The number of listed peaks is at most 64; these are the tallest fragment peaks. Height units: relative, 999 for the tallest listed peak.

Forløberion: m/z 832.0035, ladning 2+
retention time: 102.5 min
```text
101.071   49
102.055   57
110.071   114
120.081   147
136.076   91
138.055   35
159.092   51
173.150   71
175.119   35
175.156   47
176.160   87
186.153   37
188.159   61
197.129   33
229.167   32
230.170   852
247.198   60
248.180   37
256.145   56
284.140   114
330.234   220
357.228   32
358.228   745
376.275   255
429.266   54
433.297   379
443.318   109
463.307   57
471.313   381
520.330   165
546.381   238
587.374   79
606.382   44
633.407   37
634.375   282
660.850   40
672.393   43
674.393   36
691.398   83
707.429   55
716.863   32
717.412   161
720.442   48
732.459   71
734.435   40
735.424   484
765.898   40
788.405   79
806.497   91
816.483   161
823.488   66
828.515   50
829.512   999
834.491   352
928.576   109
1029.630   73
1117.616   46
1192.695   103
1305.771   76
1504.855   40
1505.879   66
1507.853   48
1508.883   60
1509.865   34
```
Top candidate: (tmt)-QIYTVPWLGK(tmt)
Conf.: firm, 99%
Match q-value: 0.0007
Organism: Canis lupus
Neutral mass: 1661.992 Da
Ion assignments: 829.512 y5, 230.170 tag ion, 358.228 b1, 735.424 b4, 471.313 b2, 433.297 y2, 834.491 b5, 634.375 b3, 376.275 y1, 546.381 y3, 330.234 a1, 717.412 b4-H2O, 816.483 b5-H2O, 284.140 internal PW, 443.318 a2, 928.576 y6, 1192.695 y8, 136.076 immonium Y, 806.497 a5, 1305.771 y9, 1029.630 y7, 732.459 y4, 823.488 precursor-NH3²⁺, 256.145 internal PW-CO, 707.429 a4, 159.092 immonium W, 101.071 immonium Q, 1117.616 b7, 606.382 a3, 197.129 internal VP

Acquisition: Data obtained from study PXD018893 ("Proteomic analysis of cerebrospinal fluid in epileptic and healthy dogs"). The sample analysed here came from Canis lupus familiaris. The proteins underwent trypsin digestion. The data come from Q Exactive Plus.